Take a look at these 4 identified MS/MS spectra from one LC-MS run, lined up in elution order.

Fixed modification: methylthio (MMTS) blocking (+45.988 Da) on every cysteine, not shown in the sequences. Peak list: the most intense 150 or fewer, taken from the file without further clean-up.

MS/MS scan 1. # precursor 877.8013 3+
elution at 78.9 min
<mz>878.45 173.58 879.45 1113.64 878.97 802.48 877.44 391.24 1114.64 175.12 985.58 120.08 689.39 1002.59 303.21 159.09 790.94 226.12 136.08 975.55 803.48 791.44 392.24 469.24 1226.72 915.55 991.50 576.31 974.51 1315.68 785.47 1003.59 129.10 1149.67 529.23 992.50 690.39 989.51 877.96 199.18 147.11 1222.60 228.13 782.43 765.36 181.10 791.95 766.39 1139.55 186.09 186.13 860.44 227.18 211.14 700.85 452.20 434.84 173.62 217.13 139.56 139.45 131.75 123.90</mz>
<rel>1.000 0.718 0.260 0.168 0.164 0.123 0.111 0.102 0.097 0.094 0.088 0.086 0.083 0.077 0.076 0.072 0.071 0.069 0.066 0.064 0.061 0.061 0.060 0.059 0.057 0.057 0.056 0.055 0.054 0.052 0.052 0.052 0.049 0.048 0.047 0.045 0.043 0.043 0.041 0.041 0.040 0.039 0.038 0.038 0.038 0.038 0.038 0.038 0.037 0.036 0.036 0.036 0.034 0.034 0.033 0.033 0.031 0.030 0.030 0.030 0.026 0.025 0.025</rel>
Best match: GQNLNVEKINGEWFSILLASDKR (90%)
Peak annotations: 120.08 immonium F, 159.09 immonium W, 175.12 y1, 186.09 b2, 303.21 y2, 576.31 y5, 689.39 y6, 802.48 y7, 803.48 y7 M+1, 1002.59 y9, 1003.59 y9 M+1, 1149.67 y10

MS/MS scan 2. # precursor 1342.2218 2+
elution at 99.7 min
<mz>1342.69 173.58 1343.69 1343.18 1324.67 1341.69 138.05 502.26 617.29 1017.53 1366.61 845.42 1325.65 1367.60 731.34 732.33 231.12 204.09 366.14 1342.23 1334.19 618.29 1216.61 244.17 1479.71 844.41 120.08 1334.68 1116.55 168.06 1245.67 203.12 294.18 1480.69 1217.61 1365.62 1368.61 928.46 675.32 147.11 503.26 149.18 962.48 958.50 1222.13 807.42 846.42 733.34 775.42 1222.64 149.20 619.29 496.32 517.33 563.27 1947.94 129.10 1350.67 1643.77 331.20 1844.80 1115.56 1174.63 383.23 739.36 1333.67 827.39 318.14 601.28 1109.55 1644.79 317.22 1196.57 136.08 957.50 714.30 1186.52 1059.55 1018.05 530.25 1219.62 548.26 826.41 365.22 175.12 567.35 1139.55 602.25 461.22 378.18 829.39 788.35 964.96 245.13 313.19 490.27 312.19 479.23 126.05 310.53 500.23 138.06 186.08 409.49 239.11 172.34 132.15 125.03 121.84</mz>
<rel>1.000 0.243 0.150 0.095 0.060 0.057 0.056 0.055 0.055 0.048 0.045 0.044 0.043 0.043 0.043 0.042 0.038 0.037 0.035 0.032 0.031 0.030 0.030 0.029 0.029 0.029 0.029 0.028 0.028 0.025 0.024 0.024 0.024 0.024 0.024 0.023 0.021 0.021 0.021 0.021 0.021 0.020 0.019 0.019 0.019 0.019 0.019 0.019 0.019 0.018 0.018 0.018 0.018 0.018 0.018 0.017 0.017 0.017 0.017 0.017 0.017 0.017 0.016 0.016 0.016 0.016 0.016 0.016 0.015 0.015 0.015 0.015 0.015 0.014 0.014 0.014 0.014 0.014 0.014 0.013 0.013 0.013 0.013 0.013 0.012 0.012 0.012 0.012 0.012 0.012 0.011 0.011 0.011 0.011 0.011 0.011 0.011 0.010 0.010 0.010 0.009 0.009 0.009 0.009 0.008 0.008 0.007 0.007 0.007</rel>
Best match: KLPLTALAQNMQEASAQLEESLLGK (90%)
Peak annotations: 129.10 y1-H2O, 147.11 y1, 317.22 y3, 517.33 y5, 775.42 y7, 964.96 y18-H2O^2+, 1116.55 y21^2+, 1174.63 y11, 1245.67 y12, 1342.23 prec^2+

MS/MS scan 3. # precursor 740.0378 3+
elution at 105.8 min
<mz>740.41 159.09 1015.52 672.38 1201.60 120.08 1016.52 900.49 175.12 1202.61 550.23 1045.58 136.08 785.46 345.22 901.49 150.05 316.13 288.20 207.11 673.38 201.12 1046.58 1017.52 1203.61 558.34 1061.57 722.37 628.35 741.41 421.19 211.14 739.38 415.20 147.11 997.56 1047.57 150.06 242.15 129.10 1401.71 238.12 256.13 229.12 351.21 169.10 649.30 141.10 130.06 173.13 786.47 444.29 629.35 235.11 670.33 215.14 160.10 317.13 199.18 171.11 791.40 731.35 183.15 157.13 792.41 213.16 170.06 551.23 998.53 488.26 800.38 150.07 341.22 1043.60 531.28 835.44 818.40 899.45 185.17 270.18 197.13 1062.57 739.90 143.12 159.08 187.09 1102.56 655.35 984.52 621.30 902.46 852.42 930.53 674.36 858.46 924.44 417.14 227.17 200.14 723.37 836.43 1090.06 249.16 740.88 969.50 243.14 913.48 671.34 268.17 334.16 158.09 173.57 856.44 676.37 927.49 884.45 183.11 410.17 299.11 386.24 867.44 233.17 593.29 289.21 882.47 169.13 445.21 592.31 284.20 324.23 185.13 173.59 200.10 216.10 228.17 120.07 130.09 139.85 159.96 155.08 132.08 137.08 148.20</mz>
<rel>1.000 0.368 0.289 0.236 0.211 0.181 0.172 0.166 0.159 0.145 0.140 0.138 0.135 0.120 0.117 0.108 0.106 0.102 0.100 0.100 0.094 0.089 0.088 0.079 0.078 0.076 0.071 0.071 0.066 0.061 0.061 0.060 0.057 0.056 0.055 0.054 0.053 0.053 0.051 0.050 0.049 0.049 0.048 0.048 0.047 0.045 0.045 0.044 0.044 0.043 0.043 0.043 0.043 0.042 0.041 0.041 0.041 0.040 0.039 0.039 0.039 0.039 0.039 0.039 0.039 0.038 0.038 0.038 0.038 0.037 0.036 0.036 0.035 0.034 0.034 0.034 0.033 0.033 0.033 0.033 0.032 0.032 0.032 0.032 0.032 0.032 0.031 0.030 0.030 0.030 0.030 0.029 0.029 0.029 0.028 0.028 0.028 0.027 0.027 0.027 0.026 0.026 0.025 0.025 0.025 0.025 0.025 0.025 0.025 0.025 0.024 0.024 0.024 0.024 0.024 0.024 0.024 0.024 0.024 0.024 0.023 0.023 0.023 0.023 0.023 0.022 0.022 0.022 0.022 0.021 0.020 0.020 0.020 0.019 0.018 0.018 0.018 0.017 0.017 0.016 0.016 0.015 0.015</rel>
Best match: SFWEVPASIWDDINNVGLR (99%)
Peak annotations: 120.08 immonium F, 141.10 internal-PA-CO, 143.12 internal-GL-CO, 158.09 y1-NH3, 159.08 internal-AS, 159.09 immonium W, 160.10 immonium W M+1, 169.10 internal-PA, 171.11 internal-GL, 173.13 internal-SI-CO, 175.12 y1, 183.11 internal-SI-H2O, 201.12 internal-SI, 207.11 a2, 229.12 internal-EV, 235.11 b2, 238.12 internal-PAS-H2O, 256.13 internal-PAS, 268.17 internal-VPA, 270.18 internal-VGL, 288.20 y2, 289.21 y2 M+1, 316.13 internal-WE, 317.13 internal-WE M+1, 345.22 y3, 415.20 internal-WEV, 417.14 internal-WDD, 421.19 b3, 444.29 y4, 550.23 b4, 551.23 b4 M+1, 558.34 y5, 649.30 b5, 655.35 y6-NH3, 670.33 internal-PASIWD, 672.38 y6, 673.38 y6 M+1, 785.46 y7, 786.47 y7 M+1, 882.47 y8-H2O, 899.45 y16^2+, 900.49 y8, 901.49 y8 M+1, 1015.52 y9, 1016.52 y9 M+1, 1017.52 y9 M+2, 1201.60 y10, 1202.61 y10 M+1, 1203.61 y10 M+2, 1401.71 y12

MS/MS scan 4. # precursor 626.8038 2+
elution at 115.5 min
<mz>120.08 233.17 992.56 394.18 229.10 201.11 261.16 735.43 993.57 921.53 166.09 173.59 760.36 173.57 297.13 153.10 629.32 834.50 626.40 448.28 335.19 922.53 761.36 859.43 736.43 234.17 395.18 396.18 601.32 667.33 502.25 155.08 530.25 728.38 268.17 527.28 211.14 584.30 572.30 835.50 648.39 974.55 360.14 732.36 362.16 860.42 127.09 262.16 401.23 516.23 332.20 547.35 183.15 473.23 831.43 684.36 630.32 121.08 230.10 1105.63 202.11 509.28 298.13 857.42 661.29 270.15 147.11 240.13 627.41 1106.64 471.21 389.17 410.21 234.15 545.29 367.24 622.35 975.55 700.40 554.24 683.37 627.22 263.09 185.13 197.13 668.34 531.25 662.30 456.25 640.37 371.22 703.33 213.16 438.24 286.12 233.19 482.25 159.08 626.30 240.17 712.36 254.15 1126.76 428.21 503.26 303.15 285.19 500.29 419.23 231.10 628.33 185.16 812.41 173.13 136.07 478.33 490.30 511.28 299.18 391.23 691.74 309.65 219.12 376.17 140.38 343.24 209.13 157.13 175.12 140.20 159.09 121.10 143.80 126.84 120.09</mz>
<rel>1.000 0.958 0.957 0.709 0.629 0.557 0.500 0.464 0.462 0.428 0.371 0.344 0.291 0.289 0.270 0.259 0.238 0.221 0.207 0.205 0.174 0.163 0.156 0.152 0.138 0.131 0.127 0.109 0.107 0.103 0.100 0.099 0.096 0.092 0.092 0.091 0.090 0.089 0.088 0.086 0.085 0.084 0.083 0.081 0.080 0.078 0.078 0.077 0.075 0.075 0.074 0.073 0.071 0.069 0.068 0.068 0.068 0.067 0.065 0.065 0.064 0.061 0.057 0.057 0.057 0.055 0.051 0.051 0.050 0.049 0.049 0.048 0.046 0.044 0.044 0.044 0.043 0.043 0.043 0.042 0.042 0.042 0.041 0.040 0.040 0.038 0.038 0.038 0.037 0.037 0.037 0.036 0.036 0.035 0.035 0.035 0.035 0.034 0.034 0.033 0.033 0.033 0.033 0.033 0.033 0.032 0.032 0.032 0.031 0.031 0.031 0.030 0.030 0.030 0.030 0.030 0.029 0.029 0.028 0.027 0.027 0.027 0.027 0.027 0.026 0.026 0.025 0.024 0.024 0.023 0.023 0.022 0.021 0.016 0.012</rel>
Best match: GPLCLVMVPMF (99%)
Peak annotations: 120.08 immonium F, 121.08 immonium F M+1, 127.09 a2, 155.08 b2, 166.09 y1, 240.17 a3, 268.17 b3, 297.13 y2, 298.13 y2 M+1, 360.14 internal-PLC, 362.16 internal-CLV, 376.17 y3-H2O, 394.18 y3, 395.18 y3 M+1, 473.23 internal-PLCL, 502.25 a5, 530.25 b5, 531.25 b5 M+1, 572.30 internal-PLCLV, 601.32 a6, 629.32 b6, 630.32 b6 M+1, 732.36 a7, 760.36 b7, 761.36 b7 M+1, 831.43 a8, 859.43 b8
Likely co-fragmented peptide: FLASVSTVLTSK, charge 2, m/z 626.86; its peaks: 147.11 y1, 234.15 y2, 261.16 b2, 332.20 b3, 335.19 y3, 448.28 y4, 547.35 y5, 648.39 y6, 735.43 y7, 834.50 y8, 921.53 y9, 992.56 y10

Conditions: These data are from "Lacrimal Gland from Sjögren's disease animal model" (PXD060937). The sample under study is from Mus musculus. The study compares the lacrimal gland proteome of a mouse model of Sjögren's disease and aqueous-deficient dry eye with wild-type control mice. Lacrimal glands from 38-week-old male NOD-derived NOR/LtJ mice and age- and sex-matched BALB/c controls were analysed by label-free quantitative proteomics. Digestion protease: trypsin. These are HCD spectra acquired on Orbitrap Fusion ETD.